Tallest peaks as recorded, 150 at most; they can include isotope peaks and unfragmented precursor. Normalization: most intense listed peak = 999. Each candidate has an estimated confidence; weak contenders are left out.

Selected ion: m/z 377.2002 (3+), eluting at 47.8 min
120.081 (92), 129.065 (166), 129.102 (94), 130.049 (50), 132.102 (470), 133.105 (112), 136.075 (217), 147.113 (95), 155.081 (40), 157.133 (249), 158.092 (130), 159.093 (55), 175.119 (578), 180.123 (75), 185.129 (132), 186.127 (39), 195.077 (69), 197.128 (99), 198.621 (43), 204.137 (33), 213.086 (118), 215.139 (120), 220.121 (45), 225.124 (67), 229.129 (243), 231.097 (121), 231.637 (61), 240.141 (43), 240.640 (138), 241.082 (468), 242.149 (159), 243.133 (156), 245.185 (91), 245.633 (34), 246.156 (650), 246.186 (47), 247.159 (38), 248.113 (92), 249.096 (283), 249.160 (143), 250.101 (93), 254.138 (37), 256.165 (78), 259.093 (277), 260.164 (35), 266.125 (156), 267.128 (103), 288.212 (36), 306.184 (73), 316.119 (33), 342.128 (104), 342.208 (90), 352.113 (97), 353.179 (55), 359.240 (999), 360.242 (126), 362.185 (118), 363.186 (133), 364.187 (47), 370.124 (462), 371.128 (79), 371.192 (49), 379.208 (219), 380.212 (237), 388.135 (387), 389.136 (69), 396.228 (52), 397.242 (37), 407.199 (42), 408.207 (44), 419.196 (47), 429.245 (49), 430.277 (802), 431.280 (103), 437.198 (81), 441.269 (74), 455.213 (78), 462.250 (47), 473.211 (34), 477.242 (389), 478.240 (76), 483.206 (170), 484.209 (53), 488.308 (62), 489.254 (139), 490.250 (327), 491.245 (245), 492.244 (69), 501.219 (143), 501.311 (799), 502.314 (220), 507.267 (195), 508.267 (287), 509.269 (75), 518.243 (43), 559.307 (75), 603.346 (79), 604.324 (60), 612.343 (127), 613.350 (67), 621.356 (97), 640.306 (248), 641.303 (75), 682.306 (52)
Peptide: EEELQAALAR
Conf.: 0.99
Modified residues: none; Molecular formula: C47H80N14O18; Calculated monoisotopic mass: 1128.5775 Da; Precursor error: +1.1 ppm; Bonds covered: 8 of 9; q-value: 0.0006; Measured neutral mass: 1128.579 Da
Assigned peaks: 157.133 = internal AL-CO | 158.092 = y_1-NH3 | 175.119 = y_1 | 180.123 = y_3++ | 185.129 = internal AL | 215.139 = internal EL-CO | 225.124 = internal EL-H2O | 229.129 = y_2-NH3 | 231.097 = a_2 | 241.082 = b_2-H2O | 242.149 = internal LQ | 243.133 = internal EL | 246.156 = y_2 | 247.159 = y_2 M+1 | 256.165 = internal AAL | 259.093 = b_2 | 359.240 = y_3 | 360.242 = y_3 M+1 | 370.124 = b_3-H2O | 371.128 = b_3-H2O M+1 | 371.192 = precursor-H2O+++ | 388.135 = b_3 | 389.136 = b_3 M+1 | 430.277 = y_4 | 431.280 = y_4 M+1 | 483.206 = b_4-H2O | 484.209 = b_4-H2O M+1 | 501.219 = b_4 | 501.311 = y_5 | 502.314 = y_5 M+1 | 612.343 = y_6-NH3 | 613.350 = y_6-NH3 M+1 | 682.306 = b_6-H2O

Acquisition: Sample source (organism): Homo sapiens. The sample: material: L-PRF conditioned medium; extract: conditioned medium, 3 kDa ultrafiltration. Digestion: trypsin. Acquired on LTQ Orbitrap Elite with HCD.